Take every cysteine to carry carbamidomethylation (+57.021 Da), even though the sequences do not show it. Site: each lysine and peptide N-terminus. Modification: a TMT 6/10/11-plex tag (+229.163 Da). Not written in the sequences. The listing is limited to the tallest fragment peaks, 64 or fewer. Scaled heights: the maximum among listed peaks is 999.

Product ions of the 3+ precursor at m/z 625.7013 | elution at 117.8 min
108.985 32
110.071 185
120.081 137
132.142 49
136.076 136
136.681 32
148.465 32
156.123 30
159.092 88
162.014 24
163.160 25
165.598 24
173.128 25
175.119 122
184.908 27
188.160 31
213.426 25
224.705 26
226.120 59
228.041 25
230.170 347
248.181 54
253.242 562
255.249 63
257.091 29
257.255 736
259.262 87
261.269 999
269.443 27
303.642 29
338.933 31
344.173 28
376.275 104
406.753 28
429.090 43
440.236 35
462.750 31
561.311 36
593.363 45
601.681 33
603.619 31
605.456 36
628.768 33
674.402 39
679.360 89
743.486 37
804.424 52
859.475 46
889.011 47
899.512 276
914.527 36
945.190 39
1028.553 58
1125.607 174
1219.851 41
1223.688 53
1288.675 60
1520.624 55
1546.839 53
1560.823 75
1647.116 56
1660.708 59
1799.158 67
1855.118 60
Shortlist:
* KYPEPQITVWR [0.99]
Elemental formula: C83[13C]8H141N19[15N]2O21
Intensity explained: 23%
From protein: Large ribosomal subunit protein bL9m (MGAL_10B052984, A0A8B6GV18)
Taxon: Mytilus galloprovincialis
Precursor neutral mass: 1874.082 Da
Residues whose order the peaks leave open: P5-Q6, T8-W10
Assignments:
  136.08 Imm-Y
  159.09 Imm-W
  175.12 y1
  230.17 whole tag
  344.17 y2-17
  561.31 y4
  674.40 y5
  899.51 y7
  1028.55 y8
  1125.61 y9
  1288.68 y10

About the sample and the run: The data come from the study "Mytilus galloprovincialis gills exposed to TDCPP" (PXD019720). The biological material was derived from Mytilus galloprovincialis. Sample details: run type: fraction series; material: gills; mixed conditions: control, solvent control (acetone) and TDCPP 10 µg/L at 7 and 28 days; extract: high pH reversed-phase peptide fraction; fraction: fraction 7. Digested with trypsin. Measured on LTQ Orbitrap Elite.